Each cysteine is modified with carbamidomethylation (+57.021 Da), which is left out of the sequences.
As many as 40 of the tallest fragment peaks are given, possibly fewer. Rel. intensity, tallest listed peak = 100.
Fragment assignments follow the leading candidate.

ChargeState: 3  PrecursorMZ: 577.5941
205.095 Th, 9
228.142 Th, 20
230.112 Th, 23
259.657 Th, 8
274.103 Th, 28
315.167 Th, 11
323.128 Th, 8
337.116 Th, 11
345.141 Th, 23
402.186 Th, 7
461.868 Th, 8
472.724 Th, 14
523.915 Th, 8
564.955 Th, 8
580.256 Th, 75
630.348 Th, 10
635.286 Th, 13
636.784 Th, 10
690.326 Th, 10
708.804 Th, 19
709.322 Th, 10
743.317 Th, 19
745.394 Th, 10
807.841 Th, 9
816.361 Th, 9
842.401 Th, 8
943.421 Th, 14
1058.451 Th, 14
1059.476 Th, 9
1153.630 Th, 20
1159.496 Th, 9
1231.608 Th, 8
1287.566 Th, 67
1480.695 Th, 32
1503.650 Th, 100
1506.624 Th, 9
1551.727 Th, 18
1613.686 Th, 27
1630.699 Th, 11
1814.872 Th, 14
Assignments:
  943.421 y7
  1058.451 y8 +D
  1159.496 y9 +T
  580.256 y9^2+
  1287.566 y11 +GA
  708.804 y12^2+ +E
  1503.650 y13 +S
  816.361 y14^2+ +Q
  315.167 b3 +VQS
  635.286 y11-H2O^2+
  743.317 y13-H2O^2+
  1613.686 y14-H2O
  807.841 y14-NH3^2+
  230.112 internal-GAT
  274.103 internal-SEG
  345.141 internal-QSE
Possible identities: {"VQSEGATDTSCYKER": 0.99}
Modifications: only the fixed ones
Formula: C69H111N21O29S
Theoretical neutral mass: 1729.7577 Da
Cleavages seen: 7 of 14
Neutral mass: 1729.760 Da
Order taken from the database: G5-A6, T9-R15

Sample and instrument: Species of origin: Saccharomyces cerevisiae. Sample conditions: material: mitochondria. The proteins underwent trypsin digestion. The instrument in this experiment was impact II. Fragments with a clear isotope pattern were recalculated as singly charged ions.